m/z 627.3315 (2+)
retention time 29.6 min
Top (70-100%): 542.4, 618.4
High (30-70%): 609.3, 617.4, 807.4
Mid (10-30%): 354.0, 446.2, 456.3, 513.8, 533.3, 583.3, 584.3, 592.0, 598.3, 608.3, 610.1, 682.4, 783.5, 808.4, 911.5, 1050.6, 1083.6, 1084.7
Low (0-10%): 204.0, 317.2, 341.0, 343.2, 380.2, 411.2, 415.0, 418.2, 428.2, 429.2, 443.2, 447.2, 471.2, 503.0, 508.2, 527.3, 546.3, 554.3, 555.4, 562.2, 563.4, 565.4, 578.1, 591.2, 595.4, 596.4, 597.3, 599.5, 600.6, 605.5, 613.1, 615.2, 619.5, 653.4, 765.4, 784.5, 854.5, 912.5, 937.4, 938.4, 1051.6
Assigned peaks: {"y2": 204.0, "y3": 317.2, "y4": 446.2, "y5": 583.3, "y6": 682.4, "y7": 783.5, "y8": 854.5, "y9": 911.5, "y9++": 456.3, "y10++": 513.8, "y11": 1083.6, "y11++": 542.4, "y12++": 592.0, "b4": 343.2, "b6": 471.2, "b10": 937.4, "b11": 1050.6, "y4-NH3": 429.2, "y5-H2O": 565.4, "y7-H2O": 765.4, "y11-H2O++": 533.3, "b7-H2O": 554.3, "b8-H2O": 653.4, "p-H2O++": 618.4, "y5 M+1": 584.3, "y7 M+1": 784.5, "y9 M+1": 912.5, "b10 M+1": 938.4, "b11 M+1": 1051.6, "y11 M+1": 1084.7}
Best match: AVGDGATVHEIGK
Match probability: 0.99
Mods: none
Chemical formula: C53H88N16O19
Mass error: +5.8 ppm
Backbone bonds with an ion: 11 of 12

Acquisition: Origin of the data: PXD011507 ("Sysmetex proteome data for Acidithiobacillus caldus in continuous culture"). The sample originates from Acidithiobacillus caldus. Experimental condition: strain: DSM 8584; genome: GCF_000175575.2; setting: axenic continuous culture, 38 °C; medium: Mackintosh basal salt medium with 5 mM potassium tetrathionate, pH 2.0. The digestion used trypsin. Precursors were fragmented using CID; instrument: LTQ Orbitrap Elite. Low-resolution MS/MS; allow 0.5 m/z on fragment masses.